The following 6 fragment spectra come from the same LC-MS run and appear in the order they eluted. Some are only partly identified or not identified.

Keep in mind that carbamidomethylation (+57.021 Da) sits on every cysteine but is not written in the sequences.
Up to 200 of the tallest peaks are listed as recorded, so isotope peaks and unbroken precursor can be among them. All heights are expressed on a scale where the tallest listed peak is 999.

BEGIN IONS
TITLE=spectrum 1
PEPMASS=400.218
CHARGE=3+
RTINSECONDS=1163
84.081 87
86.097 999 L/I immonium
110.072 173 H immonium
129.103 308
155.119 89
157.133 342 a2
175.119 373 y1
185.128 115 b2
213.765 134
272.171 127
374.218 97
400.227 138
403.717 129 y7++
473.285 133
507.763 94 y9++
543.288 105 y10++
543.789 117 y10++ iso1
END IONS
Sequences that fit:
  IAAHEAAFGRR	0.50
  something unlisted	0.50

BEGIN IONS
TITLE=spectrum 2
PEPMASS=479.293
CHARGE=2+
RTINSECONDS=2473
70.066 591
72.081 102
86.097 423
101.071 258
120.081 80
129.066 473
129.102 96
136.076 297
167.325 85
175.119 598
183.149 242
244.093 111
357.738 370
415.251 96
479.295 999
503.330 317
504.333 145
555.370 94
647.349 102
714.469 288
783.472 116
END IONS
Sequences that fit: unknown

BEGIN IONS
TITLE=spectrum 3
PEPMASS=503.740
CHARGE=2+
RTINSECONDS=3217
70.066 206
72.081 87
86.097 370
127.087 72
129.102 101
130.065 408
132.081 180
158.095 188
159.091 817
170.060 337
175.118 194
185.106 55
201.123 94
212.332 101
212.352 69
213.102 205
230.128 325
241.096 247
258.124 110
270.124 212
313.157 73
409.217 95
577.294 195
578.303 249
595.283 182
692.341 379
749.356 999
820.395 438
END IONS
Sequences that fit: unidentified

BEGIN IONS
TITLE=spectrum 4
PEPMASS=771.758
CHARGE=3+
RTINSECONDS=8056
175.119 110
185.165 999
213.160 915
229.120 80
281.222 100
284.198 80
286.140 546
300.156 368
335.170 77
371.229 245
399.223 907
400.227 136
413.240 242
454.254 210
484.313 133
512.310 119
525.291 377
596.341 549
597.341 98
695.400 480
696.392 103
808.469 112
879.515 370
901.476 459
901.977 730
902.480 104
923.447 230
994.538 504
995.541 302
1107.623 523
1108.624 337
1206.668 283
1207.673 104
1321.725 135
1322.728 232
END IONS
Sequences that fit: no confident match

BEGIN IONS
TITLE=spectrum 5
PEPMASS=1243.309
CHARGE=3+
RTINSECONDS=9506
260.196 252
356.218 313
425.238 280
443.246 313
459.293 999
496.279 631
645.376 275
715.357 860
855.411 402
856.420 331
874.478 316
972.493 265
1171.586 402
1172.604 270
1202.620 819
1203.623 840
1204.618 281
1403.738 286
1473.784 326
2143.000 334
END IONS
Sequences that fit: unidentified

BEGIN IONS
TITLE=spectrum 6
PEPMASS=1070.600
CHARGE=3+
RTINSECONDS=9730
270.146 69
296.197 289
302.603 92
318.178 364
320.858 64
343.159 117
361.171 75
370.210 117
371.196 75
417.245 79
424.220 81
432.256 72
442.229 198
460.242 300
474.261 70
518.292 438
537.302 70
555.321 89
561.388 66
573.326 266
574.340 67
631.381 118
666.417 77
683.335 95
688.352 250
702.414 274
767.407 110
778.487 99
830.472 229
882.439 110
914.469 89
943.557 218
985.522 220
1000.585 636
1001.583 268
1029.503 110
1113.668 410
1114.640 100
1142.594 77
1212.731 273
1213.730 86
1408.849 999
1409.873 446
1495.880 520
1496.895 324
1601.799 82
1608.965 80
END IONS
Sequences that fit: no reliable match

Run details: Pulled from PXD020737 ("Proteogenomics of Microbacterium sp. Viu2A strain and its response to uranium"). Material from Microbacterium sp. was analysed. The sample: strain: Viu2A. Enzyme: trypsin. For these measurements the instrument was Q Exactive HF.